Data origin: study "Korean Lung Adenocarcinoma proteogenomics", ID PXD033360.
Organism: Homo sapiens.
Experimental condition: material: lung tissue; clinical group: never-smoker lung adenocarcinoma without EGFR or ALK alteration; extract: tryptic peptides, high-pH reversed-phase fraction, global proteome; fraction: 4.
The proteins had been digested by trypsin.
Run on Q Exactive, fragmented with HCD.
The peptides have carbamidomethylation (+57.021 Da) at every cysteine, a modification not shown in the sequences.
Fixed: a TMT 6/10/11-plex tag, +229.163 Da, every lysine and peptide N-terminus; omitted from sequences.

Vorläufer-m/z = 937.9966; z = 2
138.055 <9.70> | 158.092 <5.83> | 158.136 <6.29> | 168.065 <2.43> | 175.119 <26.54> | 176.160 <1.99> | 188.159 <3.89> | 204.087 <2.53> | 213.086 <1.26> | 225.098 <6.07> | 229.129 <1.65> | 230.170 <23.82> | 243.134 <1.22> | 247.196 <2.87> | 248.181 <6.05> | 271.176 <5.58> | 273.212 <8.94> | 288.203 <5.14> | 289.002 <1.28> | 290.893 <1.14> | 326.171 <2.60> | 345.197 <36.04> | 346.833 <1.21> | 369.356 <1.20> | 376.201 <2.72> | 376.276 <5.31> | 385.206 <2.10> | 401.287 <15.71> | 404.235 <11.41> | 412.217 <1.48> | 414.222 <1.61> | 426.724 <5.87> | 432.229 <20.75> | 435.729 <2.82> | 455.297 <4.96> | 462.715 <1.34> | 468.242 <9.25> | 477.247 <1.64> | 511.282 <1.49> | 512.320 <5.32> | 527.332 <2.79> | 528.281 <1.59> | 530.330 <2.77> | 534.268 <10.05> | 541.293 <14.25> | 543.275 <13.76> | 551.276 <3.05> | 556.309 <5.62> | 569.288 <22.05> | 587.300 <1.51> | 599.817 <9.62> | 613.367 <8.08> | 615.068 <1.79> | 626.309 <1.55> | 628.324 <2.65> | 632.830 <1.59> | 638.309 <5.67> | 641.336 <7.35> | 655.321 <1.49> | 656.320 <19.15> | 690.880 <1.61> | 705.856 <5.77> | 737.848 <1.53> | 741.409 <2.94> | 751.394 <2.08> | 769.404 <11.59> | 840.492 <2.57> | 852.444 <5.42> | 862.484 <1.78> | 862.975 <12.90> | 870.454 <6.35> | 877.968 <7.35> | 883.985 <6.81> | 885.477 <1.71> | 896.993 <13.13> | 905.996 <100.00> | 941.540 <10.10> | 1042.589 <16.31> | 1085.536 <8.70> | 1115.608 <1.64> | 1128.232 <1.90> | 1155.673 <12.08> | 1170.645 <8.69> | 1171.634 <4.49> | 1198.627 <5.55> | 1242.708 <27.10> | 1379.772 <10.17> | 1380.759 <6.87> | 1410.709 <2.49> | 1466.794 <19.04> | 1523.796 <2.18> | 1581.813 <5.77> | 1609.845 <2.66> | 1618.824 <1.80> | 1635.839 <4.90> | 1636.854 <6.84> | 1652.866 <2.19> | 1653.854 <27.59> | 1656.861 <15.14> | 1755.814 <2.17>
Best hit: DSHSLTTNIM[+15.9949]EILR 99%
Chemical formula: C76[13C]4H136N21[15N]O27S; Error: +0.8 ppm; Backbone bonds with an ion: 12 of 13; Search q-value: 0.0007; From protein: Fibrinogen alpha chain (FGA, P02671); Order not shown by the fragments: T7-N8
Assignments: 158.092: y1-NH3+; 175.119: y1+; 230.170: whole tag; 271.176: y2-NH3+; 288.203: y2+; 345.197: b1+; 401.287: y3+; 404.235: a2+; 414.222: b2-H2O+; 432.229: b2+; 477.247: b7-H2O++; 512.320: y4-H2O+; 530.330: y4+; 534.268: b8-H2O++; 541.293: a3+; 543.275: b8++; 551.276: b3-H2O+; 569.288: b3+; 599.817: b9++; 613.367: y5-CH4SO+; 628.324: a4+; 638.309: b4-H2O+; 656.320: b4+; 741.409: a5+; 751.394: b5-H2O+; 769.404: b5+; 840.492: y7-CH4SO+; 852.444: b6-H2O+; 870.454: b6+; 905.996: precursor-CH4SO++; 941.540: y8-CH4SO+; 1042.589: y9-CH4SO+; 1085.536: b8+; 1155.673: y10-CH4SO+; 1198.627: b9+; 1242.708: y11-CH4SO+; 1379.772: y12-CH4SO+; 1410.709: b11-CH4SO+; 1466.794: y13-CH4SO+; 1523.796: b12-CH4SO+